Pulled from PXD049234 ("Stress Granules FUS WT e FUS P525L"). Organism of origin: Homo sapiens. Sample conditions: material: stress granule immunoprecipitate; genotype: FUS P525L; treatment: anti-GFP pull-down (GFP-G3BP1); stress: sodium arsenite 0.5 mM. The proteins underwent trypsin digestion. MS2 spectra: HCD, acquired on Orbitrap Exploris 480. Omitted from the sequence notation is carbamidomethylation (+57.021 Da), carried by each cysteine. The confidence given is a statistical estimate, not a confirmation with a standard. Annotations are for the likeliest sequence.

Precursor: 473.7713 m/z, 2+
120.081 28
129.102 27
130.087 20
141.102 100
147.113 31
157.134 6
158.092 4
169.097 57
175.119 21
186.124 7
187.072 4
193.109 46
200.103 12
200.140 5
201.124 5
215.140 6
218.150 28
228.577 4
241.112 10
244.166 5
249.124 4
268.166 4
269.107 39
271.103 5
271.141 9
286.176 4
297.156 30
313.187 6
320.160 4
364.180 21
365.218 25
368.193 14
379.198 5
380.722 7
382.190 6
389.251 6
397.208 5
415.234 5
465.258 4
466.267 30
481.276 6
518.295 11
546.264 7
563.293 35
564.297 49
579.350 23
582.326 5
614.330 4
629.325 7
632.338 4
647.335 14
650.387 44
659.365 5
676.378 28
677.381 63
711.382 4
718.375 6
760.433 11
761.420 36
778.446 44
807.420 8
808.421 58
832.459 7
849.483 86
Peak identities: 120.081 imm F | 129.102 y(1)-H2O | 130.087 y(1)-NH3 | 141.102 a(2) | 147.113 y(1) | 169.097 b(2) | 200.103 AQ internal | 200.140 y(2)-H2O | 201.124 y(2)-NH3 | 215.140 LT internal | 218.150 y(2) | 249.124 TF internal | 268.166 ALT-H2O internal | 271.141 AQA internal | 286.176 ALT internal | 297.156 b(3) | 313.187 QAL internal | 320.160 TFA internal | 365.218 y(3) | 368.193 b(4) | 380.722 y(7)-H2O++ | 465.258 parent-NH3++ | 466.267 y(4) | 481.276 b(5) | 579.350 y(5) | 582.326 b(6) | 650.387 y(6) | 711.382 b(7)-H2O | 760.433 y(7)-H2O | 761.420 y(7)-NH3 | 778.446 y(7) | 832.459 y(8)-NH3 | 849.483 y(8)
Candidate: PAQALTFAK - almost certain, 99%
Modifications: none; Elemental formula: C44H71N11O12; Theoretical neutral mass: 945.5284 Da; Mass error: -0.3 ppm; Intensity explained: 59%; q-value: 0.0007; Observed mass: 945.528 Da